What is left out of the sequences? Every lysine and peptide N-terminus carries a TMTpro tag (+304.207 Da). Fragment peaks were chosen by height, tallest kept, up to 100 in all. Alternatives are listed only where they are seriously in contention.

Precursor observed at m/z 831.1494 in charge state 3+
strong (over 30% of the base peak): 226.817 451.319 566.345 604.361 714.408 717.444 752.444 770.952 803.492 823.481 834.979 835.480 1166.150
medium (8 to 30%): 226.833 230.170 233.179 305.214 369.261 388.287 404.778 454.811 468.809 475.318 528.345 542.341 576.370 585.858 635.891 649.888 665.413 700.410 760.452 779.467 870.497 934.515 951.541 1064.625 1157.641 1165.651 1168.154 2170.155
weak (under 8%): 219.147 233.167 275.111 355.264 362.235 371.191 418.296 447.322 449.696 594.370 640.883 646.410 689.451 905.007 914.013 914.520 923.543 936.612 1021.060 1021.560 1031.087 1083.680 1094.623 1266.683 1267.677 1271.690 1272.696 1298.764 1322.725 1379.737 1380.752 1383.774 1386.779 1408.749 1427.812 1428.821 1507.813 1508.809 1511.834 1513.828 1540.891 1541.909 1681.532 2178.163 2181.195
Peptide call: KAQFSQELQASVDK
Probability: 99%
Modifications: only the fixed ones
Theoretical neutral mass: 2490.4264 Da
Precursor mass error: -0.0 ppm
Protein's organism: Bdellovibrio bacteriovorus
Observed mass: 2490.426 Da
Fragment assignments: 305.214: whole tag, 369.261: b1^2, 371.191: int QEL, 404.778: b2^2, 451.319: y1, 468.809: b3^2, 542.341: b4^2, 566.345: y2, 585.858: b5^2, 640.883: b6-H2O^2, 649.888: b6^2, 665.413: y3, 714.408: b7^2, 752.444: y4, 770.952: b8^2, 823.481: y5, 834.979: b9^2, 835.480: b9^2 iso1, 870.497: b10^2, 905.007: b11-H2O^2, 914.013: b11^2, 914.520: b11^2 iso1, 934.515: y6-NH3, 936.612: b3, 951.541: y6, 1021.060: b13^2, 1021.560: b13^2 iso1, 1064.625: y7, 1083.680: b4, 1298.764: b6, 1408.749: y10, 1427.812: b7, 1428.821: b7 iso1, 1540.891: b8

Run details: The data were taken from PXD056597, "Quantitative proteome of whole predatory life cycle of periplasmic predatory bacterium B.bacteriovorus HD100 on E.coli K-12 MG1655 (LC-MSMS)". The sample originates from Bdellovibrio bacteriovorus HD100. The sample: strain: HD100 and K-12 MG1655; material: cell pellet; genotype: wild type; medium: Ca/HEPES buffer. Digestion was done with trypsin. MS/MS acquired on Orbitrap Fusion Lumos.